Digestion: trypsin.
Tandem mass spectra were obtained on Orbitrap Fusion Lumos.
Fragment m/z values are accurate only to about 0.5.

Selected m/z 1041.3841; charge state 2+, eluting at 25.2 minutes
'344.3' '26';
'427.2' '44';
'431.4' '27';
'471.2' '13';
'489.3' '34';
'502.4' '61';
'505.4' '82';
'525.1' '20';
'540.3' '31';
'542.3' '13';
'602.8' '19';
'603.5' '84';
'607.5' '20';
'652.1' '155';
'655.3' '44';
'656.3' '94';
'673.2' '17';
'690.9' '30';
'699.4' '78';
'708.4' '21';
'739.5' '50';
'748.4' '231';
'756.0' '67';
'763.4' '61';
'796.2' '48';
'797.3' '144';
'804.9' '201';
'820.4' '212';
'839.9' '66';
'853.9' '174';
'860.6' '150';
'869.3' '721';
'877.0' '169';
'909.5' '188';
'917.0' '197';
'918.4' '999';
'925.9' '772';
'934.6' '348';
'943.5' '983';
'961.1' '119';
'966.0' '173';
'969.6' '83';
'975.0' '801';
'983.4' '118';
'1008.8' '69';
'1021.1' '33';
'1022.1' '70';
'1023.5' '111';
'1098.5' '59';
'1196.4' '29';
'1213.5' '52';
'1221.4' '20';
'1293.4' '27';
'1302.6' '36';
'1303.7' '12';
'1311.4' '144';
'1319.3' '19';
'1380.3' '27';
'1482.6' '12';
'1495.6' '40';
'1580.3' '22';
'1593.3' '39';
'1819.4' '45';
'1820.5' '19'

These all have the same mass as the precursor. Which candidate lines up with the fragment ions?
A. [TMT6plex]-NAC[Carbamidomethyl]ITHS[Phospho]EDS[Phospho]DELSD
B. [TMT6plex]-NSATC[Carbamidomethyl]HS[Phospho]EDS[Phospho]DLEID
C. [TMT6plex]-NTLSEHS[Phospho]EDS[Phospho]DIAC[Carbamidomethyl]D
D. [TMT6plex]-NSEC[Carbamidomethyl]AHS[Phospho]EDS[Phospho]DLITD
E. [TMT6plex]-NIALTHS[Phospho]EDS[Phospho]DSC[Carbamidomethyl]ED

Final answer: B, [TMT6plex]-NSATC[Carbamidomethyl]HS[Phospho]EDS[Phospho]DLEID.

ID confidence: 99%
Ion assignments: 344.3 b1 | 431.4 b2 | 471.2 y4-18 | 489.3 y4 | 502.4 b3 | 603.5 b4 | 607.5 b9-98^2 | 656.3 b9^2 | 673.2 y6-98 | 690.9 b10-98^2 | 748.4 b11-98^2 | 763.4 b5 | 797.3 b11^2 | 804.9 b12-98^2 | 853.9 b12^2 | 869.3 b13-98^2 | 909.5 b13-18^2 | 918.4 b13^2 | 925.9 b14-98^2 | 966.0 b14-18^2 | 969.6 b7-98 | 975.0 b14^2 | 1098.5 b8-98 | 1196.4 b8 | 1213.5 b9-98 | 1221.4 y10-98 | 1293.4 b9-18 | 1311.4 b9 | 1380.3 b10-98 | 1482.6 y12-98 | 1495.6 b11-98 | 1593.3 b11